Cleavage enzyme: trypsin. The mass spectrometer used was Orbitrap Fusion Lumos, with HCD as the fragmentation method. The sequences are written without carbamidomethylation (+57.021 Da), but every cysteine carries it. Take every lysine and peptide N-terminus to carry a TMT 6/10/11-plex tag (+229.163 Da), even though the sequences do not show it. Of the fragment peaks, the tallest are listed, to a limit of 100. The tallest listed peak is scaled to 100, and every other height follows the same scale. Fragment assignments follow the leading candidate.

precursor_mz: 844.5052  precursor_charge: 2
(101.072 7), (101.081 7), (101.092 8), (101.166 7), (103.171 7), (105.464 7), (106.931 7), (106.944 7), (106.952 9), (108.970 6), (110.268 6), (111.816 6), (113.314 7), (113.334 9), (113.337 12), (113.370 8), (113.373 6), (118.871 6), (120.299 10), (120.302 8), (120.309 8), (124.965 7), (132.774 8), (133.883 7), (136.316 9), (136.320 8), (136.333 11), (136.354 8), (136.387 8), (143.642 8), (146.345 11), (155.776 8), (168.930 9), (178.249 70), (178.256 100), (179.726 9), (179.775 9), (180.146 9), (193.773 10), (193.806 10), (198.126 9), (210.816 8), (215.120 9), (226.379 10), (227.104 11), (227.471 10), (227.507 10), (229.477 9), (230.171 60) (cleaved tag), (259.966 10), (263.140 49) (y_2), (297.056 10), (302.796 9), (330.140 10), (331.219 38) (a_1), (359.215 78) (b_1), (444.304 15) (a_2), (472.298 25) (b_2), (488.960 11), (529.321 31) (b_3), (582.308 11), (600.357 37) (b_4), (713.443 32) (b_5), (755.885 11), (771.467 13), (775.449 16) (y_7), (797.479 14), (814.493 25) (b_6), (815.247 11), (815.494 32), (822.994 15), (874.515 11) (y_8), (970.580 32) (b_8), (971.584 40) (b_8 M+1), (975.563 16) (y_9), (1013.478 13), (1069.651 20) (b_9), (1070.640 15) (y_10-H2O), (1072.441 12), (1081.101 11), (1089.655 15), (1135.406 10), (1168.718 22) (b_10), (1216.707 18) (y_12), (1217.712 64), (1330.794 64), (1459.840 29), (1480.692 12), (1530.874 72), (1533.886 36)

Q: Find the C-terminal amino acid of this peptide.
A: F, phenylalanine.

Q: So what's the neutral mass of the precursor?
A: Taking the proton mass 1.00728 off the m/z and then multiplying by 2 gives 1686.996 Da.

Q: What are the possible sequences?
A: ELGALTVGVVTRPF, 0.99

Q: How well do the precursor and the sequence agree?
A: Referenced to the computed m/z of 844.5008, the error is +5.2 ppm.